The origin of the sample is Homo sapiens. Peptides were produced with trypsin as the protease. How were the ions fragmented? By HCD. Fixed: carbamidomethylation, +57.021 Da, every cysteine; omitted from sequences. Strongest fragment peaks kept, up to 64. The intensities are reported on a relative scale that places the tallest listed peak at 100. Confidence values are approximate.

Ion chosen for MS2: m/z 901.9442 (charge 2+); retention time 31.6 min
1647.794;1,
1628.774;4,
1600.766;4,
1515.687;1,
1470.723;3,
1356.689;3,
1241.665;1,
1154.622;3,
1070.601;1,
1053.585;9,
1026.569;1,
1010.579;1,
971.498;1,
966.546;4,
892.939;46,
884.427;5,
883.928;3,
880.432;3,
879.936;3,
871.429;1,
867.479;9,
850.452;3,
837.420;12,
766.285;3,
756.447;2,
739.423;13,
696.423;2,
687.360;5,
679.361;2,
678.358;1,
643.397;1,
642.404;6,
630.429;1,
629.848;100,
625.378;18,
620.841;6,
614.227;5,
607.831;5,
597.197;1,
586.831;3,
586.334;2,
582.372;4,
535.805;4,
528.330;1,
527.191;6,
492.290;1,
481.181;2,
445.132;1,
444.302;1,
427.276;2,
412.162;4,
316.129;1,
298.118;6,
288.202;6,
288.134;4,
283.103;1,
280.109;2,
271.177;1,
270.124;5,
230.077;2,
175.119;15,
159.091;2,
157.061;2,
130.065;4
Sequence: EWNDSTSVQNPTRLR
Estimated confidence: confident, 99%
Chemical formula: C75H119N25O27
Monoisotopic mass: 1801.8707 Da
Error: +1.7 ppm
Cleavages seen: 12 of 14
Protein: Deoxynucleoside triphosphate triphosphohydrolase SAMHD1 (SAMHD1, Q9Y3Z3)
Taxon: Homo sapiens
Precursor neutral mass: 1801.874 Da
Order not shown by the fragments: V8-Q9, P11-T12
Peak assignments:
imm(W): 159.091
y1: 175.119
int(ND): 230.077
y2-NH3: 271.177
a2: 288.134
y2: 288.202
b2-H2O: 298.118
b2: 316.129
b3-H2O: 412.162
y3-NH3: 427.276
y3: 444.302
y8++: 492.290
b4-H2O: 527.191
y4-NH3: 528.330
y9++: 535.805
y10++: 586.334
y11-H2O++: 620.841
y5-NH3: 625.378
y11++: 629.848
y5: 642.404
y12-H2O++: 678.358
y12++: 687.360
y6-NH3: 739.423
y6: 756.447
y14++: 837.420
y7-NH3: 867.479
precursor-H2O++: 892.939
y8-NH3: 966.546
y9-NH3: 1053.585
y9: 1070.601
y10-NH3: 1154.622
y11-NH3: 1241.665
y12-NH3: 1356.689
y13-NH3: 1470.723
b13: 1515.687
a14: 1600.766
b14: 1628.774